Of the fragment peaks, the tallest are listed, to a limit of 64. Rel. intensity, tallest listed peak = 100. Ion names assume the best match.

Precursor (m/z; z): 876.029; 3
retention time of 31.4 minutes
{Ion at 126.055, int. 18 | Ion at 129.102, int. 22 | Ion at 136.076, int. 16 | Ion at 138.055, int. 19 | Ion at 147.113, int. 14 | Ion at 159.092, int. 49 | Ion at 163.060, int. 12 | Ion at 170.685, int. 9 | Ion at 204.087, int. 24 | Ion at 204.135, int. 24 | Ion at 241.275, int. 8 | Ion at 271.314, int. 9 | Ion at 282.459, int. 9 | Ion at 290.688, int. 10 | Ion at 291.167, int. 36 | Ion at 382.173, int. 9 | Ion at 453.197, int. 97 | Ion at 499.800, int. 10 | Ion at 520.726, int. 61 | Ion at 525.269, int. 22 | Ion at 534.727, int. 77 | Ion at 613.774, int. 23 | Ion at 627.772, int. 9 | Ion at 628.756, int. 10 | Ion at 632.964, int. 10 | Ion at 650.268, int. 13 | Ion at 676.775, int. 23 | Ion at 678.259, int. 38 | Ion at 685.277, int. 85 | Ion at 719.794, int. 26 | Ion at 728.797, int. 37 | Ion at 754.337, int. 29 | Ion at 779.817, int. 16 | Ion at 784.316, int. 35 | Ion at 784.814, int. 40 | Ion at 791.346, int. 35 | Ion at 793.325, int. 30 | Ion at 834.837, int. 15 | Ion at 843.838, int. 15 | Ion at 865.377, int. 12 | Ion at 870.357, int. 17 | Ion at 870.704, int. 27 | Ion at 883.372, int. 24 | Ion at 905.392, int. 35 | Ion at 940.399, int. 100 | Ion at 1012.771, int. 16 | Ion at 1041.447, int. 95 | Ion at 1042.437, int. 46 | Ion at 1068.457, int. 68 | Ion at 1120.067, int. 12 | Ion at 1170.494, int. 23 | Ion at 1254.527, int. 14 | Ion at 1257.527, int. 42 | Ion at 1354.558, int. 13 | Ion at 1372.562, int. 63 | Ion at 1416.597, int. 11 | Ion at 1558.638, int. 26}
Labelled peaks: 147.113 = y1 +K | 204.135 = y2 +G | 291.167 = y3 +S | 525.269 = y5 +SF | 754.337 = y7 +ND | 883.372 = y8 +E | 940.399 = y9 +G | 1041.447 = y10 +T | 1170.494 = y11 +E | 1257.527 = y12 +S | 1372.562 = y13 +D | 1558.638 = y14 +W | 779.817 = y14²⁺ | 678.259 = b7 | 791.346 = b8 +I | 905.392 = b9 +N | 453.197 = b9²⁺ | 1068.457 = b10 +Y | 534.727 = b10²⁺ | 1254.527 = b11 +W | 627.772 = b11²⁺ | 685.277 = b12²⁺ +D | 728.797 = b13²⁺ +S | 793.325 = b14²⁺ +E | 843.838 = b15²⁺ +T | 129.102 = y1-H2O | 865.377 = y8-H2O | 1354.558 = y13-H2O | 676.775 = b12-NH3²⁺ | 719.794 = b13-H2O²⁺ | 784.316 = b14-H2O²⁺ | 784.814 = b14-NH3²⁺ | 834.837 = b15-H2O²⁺ | 650.268 = a7 | 870.357 = precursor-NH3³⁺ | 136.076 = imm Y | 159.092 = imm W
Sequence: SGSHDGHINYWDSETGENDSFSGK
Confidence: 0.99
Mods: none; Chemical formula: C110H152N32O44; Monoisotopic mass: 2625.0640 Da; Backbone bonds with an ion: 15 of 23; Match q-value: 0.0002; Protein match: WD repeat-containing protein 1 (Wdr1, O88342); Species: Mus musculus; Neutral mass: 2625.065 Da; Cleavage: one end was not made by the enzyme; Residues the ladder does not order: S1-H7, N18-D19, S20-F21

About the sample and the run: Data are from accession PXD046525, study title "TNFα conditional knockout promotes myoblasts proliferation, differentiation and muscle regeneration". Source organism: Mus musculus. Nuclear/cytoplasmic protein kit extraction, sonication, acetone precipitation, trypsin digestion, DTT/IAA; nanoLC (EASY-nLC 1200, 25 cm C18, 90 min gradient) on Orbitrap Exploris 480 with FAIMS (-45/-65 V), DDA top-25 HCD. Sample conditions: material: primary myoblasts; genotype: floxed control (Tnf flox); time: 2 days differentiation; extract: cytoplasmic protein fraction. The protease used was trypsin. The measurements used Orbitrap Exploris 480 as the mass spectrometer and HCD for fragmentation.